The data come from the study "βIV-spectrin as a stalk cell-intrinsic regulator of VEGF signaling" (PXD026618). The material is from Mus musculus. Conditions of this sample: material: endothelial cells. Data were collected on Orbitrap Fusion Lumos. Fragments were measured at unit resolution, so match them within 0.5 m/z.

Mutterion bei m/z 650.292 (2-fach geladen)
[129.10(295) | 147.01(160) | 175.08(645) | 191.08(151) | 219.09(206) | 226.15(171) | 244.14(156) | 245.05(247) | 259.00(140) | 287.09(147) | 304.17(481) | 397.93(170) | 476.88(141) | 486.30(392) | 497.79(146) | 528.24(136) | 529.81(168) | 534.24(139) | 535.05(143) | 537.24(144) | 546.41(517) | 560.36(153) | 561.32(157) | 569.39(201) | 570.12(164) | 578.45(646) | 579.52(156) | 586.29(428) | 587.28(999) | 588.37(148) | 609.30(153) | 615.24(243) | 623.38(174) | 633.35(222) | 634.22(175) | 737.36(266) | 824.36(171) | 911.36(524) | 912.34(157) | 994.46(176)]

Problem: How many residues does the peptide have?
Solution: The peptide has 13 residues.

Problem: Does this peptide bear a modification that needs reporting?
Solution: Yes: oxidation on M4.

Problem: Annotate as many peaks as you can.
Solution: 175.08 is y1, 486.30 is y4, 529.81 is y10 2+, 569.39 is y11-H2O 2+, 578.45 is y11 2+, 623.38 is y5, 737.36 is y7, 824.36 is y8, 911.36 is y9 or b10

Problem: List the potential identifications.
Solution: GSPM(+15.99)SSGGHPVDR
Estimated probability: 99%
Also possible: none

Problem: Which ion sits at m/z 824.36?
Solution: The m/z 824.36 peak is y8, meaning the last 8 residues (SGGHPVDR), charge 1+.

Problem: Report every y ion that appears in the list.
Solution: y1, y4, y5, y7, y8, y10 and y11.

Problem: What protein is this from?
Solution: Uncharacterized protein FLJ45252 homolog (Q6PIU9), residues 247 to 259.